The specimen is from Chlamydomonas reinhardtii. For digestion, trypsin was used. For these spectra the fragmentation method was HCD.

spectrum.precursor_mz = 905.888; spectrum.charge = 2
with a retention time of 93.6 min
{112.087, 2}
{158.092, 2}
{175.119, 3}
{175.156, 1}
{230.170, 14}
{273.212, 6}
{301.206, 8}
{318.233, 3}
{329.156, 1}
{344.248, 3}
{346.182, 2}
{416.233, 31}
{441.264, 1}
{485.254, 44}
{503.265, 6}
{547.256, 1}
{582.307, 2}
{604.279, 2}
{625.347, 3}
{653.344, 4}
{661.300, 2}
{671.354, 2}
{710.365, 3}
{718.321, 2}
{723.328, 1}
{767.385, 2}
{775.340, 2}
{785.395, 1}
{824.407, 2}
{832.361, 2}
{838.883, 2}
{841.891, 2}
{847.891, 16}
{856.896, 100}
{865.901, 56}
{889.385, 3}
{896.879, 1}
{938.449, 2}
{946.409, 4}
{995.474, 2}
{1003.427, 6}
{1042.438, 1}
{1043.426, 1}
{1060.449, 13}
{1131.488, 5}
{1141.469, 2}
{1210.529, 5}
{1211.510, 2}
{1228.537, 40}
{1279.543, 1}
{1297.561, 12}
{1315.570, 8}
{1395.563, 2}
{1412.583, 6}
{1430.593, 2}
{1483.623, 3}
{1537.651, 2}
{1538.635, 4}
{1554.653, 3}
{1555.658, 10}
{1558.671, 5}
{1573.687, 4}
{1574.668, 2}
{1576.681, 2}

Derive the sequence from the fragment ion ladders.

Neutral mass 1809.761 Da (precursor m/z 905.888, 2+).

y series from the C-terminal end, starting value H2O + H+ (19.018):
y1 175.119: +156.101 = R
y? 346.182: +171.063 = a gap (could be G + N, in either order)
y? 547.256: +201.074 = a gap (could be N + S, in either order)
y? 604.279: +57.023 = G
y? 661.300: +57.021 = G
y? 718.321: +57.021 = G
y? 775.340: +57.019 = G
y? 832.361: +57.021 = G
y? 889.385: +57.024 = G
y? 946.409: +57.024 = G
y? 1003.427: +57.018 = G
y? 1060.449: +57.022 = G
y? 1131.488: +71.039 = A
y? 1228.537: +97.049 = P
Gap from the last y ion to MH+: 582.23 = a stretch that the mass alone does not identify

b series, reading in from the N-terminus, initial value a proton (1.007):
b1 301.206: +300.199 = A with the terminal +229.16
b2 416.233: +115.027 = D

From b 416.233, y 1228.537 and the neutral mass: 167.01 = S(+79.97)

These singly charged ions give only part of the sequence: [TMT6plex]-ADS[Phospho]PAGGGGGGGGG[201.074][171.063]R.

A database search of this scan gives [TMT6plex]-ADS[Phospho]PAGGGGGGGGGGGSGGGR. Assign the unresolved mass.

Gap 201.074 -> GGS (201.075)
Gap 171.063 -> GGG (171.064)
Total: 1809.759 Da calculated, 1809.761 Da from the precursor.

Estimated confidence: confident
Fragment ions:
112.087	R-17 immonium
158.092	y1-17
175.119	y1
230.170	intact tag
273.212	a1
301.206	b1
329.156	y4-17
346.182	y4
416.233	b2
485.254	b3-98
547.256	y7
582.307	b4-98
604.279	y8
653.344	b5-98
661.300	y9
710.365	b6-98
718.321	y10
767.385	b7-98
775.340	y11
824.407	b8-98
832.361	y12
856.896	parent-98^2
889.385	y13
896.879	parent-18^2
938.449	b10-98
946.409	y14
995.474	b11-98
1003.427	y15
1042.438	y16-18
1043.426	y16-17
1060.449	y16
1131.488	y17
1210.529	y18-18
1211.510	y18-17
1228.537	y18
1297.561	y19-98
1412.583	y20-98